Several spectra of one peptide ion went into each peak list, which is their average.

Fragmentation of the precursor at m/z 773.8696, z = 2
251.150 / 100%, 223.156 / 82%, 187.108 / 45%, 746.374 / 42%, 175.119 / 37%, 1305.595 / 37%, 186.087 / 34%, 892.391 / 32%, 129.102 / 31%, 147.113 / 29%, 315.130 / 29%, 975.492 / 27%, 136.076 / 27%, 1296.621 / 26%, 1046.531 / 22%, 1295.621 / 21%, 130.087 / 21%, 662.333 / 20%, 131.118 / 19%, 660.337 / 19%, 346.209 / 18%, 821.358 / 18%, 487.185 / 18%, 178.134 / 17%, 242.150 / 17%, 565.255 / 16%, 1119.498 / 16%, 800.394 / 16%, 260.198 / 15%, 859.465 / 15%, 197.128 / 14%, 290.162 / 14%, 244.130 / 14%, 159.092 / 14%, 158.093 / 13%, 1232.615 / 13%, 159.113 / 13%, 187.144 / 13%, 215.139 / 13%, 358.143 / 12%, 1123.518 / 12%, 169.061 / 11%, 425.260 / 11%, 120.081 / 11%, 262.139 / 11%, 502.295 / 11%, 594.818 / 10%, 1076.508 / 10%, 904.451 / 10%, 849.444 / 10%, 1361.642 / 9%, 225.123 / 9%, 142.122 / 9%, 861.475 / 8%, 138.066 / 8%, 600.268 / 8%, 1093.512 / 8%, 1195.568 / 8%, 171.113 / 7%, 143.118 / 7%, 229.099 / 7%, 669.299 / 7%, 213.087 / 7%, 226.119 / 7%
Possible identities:
1) NAEWAAEIC[+57.0215]GVGAAK | 99%
PTMs: carbamidomethylation on C9
Molecular formula: C66H103N19O22S
Monoisotopic mass: 1545.7246 Da
Bond coverage: 9 of 14
Residues the ladder does not order: N1-A2, E7-I8, G10-V11, G12-A14
Assigned peaks:
251.150 / 100% <n/a>, 223.156 / 82% <n/a>, 187.108 / 45% <n/a>, 746.374 / 42% <n/a>, 175.119 / 37% <n/a>, 1305.595 / 37% <n/a>, 186.087 / 34% <b2>, 892.391 / 32% <n/a>, 129.102 / 31% <y1-H2O>, 147.113 / 29% <y1>, 315.130 / 29% <b3>, 975.492 / 27% <y10>, 136.076 / 27% <n/a>, 1296.621 / 26% <n/a>, 1046.531 / 22% <y11>, 1295.621 / 21% <n/a>, 130.087 / 21% <y1-NH3>, 662.333 / 20% <y7>, 131.118 / 19% <n/a>, 660.337 / 19% <n/a>, 346.209 / 18% <y4>, 821.358 / 18% <n/a>, 487.185 / 18% <n/a>, 178.134 / 17% <n/a>, 242.150 / 17% <n/a>, 565.255 / 16% <n/a>, 1119.498 / 16% <n/a>, 800.394 / 16% <n/a>, 260.198 / 15% <n/a>, 859.465 / 15% <n/a>, 197.128 / 14% <n/a>, 290.162 / 14% <n/a>, 244.130 / 14% <n/a>, 159.092 / 14% <W immonium>, 158.093 / 13% <a2>, 1232.615 / 13% <y12>, 159.113 / 13% <n/a>, 187.144 / 13% <n/a>, 215.139 / 13% <n/a>, 358.143 / 12% <n/a>, 1123.518 / 12% <n/a>, 169.061 / 11% <b2-NH3>, 425.260 / 11% <n/a>, 120.081 / 11% <n/a>, 262.139 / 11% <n/a>, 502.295 / 11% <y6>, 594.818 / 10% <n/a>, 1076.508 / 10% <n/a>, 904.451 / 10% <y9>, 849.444 / 10% <n/a>, 1361.642 / 9% <y13>, 225.123 / 9% <n/a>, 142.122 / 9% <n/a>, 861.475 / 8% <n/a>, 138.066 / 8% <n/a>, 600.268 / 8% <n/a>, 1093.512 / 8% <n/a>, 1195.568 / 8% <n/a>, 171.113 / 7% <n/a>, 143.118 / 7% <n/a>, 229.099 / 7% <n/a>, 669.299 / 7% <n/a>, 213.087 / 7% <n/a>, 226.119 / 7% <n/a>

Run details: Sampled organism(s): Escherichia coli. Ion dissociation was performed by HCD.